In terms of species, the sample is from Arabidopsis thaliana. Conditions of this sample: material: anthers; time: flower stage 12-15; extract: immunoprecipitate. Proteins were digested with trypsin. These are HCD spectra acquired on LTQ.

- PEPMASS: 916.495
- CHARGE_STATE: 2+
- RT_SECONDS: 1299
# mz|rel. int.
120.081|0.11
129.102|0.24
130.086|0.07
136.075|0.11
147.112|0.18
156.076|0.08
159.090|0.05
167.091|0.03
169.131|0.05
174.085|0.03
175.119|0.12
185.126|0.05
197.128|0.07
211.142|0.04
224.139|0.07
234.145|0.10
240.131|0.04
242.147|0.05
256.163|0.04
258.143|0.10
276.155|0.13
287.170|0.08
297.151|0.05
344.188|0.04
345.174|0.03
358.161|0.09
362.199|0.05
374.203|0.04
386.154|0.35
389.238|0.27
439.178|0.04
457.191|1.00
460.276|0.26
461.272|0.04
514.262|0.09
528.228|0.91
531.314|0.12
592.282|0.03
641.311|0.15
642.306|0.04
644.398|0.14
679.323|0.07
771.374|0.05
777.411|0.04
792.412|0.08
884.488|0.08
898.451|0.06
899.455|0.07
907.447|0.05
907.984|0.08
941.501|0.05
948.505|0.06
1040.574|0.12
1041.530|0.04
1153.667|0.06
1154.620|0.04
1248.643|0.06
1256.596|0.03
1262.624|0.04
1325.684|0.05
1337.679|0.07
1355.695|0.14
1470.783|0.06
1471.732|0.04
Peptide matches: {"LREDGSLIGVLSTEQSK": "very strong, 99%"}
Modified residues: none
Monoisotopic mass: 1830.9687 Da
Backbone bonds with an ion: 9 of 16
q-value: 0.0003
Observed mass: 1830.975 Da
Annotated peaks: 129.102 -> y1-H2O, 130.086 -> y1-NH3, 147.112 -> y1, 234.145 -> y2, 344.188 -> y3-H2O, 345.174 -> y3-NH3, 362.199 -> y3, 514.262 -> b4, 592.282 -> y5, 679.323 -> y6, 792.412 -> y7, 884.488 -> b8, 907.984 -> prec-NH3^2, 941.501 -> b9, 948.505 -> y9, 1040.574 -> b10, 1153.667 -> b11, 1470.783 -> b14